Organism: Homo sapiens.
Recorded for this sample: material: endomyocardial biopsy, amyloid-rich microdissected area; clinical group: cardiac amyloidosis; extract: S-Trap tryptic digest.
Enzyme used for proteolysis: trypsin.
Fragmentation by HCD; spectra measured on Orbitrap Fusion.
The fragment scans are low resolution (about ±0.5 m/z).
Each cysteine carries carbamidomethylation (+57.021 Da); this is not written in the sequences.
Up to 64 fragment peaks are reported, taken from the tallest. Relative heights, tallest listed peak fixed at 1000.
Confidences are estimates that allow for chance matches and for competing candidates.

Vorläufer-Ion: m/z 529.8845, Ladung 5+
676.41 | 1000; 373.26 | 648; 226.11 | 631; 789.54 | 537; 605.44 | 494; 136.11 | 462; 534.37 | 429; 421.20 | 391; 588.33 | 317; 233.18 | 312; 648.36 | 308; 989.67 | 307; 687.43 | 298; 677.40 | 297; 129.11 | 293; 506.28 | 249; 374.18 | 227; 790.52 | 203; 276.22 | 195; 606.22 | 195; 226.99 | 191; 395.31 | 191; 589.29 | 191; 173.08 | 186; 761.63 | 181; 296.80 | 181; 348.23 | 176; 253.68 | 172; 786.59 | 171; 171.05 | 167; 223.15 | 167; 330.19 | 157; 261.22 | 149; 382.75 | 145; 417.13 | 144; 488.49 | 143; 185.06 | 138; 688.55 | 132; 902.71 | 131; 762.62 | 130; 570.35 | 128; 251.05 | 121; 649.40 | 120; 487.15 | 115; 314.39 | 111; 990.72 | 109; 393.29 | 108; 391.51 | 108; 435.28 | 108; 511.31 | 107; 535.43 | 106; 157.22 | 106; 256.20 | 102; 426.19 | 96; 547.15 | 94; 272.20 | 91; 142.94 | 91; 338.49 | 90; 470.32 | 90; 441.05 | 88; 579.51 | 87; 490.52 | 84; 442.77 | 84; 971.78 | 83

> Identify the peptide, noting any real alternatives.
RYTIAALLSPYSYSTTAVVTNPKE [0.99]

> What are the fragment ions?
129.11 = a1, 136.11 = Imm-Y, 276.22 = y2, 373.26 = y3, 374.18 = y3 isotope, 393.29 = a3, 395.31 = b7 2+, 421.20 = b3, 470.32 = y4-NH3, 534.37 = b4, 535.43 = b4 isotope, 570.35 = y5-H2O, 588.33 = y5, 605.44 = b5, 676.41 = b6, 677.40 = b6 isotope, 687.43 = y6, 688.55 = y6 isotope, 786.59 = y7, 789.54 = b7, 790.52 = b7 isotope, 902.71 = b8, 989.67 = b9, 990.72 = b9 isotope

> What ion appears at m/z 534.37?
m/z 534.37 corresponds to b4, i.e. the first 4 residues (RYTI), charge 1+.

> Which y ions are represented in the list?
y2, y3, y5, y6 and y7.

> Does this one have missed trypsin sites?
missed=2; after R1 and K23.